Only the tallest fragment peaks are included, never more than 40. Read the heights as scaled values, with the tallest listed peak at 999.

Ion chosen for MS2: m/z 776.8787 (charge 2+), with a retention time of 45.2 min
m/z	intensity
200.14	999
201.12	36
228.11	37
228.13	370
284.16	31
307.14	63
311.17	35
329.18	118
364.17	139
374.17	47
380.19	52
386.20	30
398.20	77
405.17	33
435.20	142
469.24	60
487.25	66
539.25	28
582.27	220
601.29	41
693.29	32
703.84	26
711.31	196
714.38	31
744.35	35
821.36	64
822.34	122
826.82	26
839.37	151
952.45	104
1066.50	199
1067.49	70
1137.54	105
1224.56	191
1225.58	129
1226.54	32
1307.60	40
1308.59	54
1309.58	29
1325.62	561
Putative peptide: [Carbamidomethyl]-AVTSANIQEFAGC[Carbamidomethyl]K
Assignment confidence: 0.65
Precursor neutral mass: 1551.743 Da
Assignments:
  200.14 a2+
  201.12 internal-VT
  228.13 b2+
  307.14 y2+
  311.17 b3-H2O+
  329.18 b3+
  364.17 y3+
  374.17 internal-TSAN
  386.20 internal-SANI
  398.20 b4-H2O+
  405.17 internal-QEF
  435.20 y4+
  469.24 b5-H2O+
  487.25 b5+
  582.27 y5+
  601.29 b6+
  703.84 y13-H2O++
  711.31 y6+
  714.38 b7+
  821.36 y7-H2O+
  822.34 y7-NH3+
  839.37 y7+
  952.45 y8+
  1066.50 y9+
  1137.54 y10+
  1224.56 y11+
  1307.60 y12-H2O+
  1308.59 y12-NH3+
  1325.62 y12+

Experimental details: Sample source (organism): Homo sapiens. Conditions of this sample: strain: HEK293T; material: cells; genotype: HER2 overexpression. The sample was digested using trypsin. Recorded with HCD fragmentation (instrument: Q Exactive).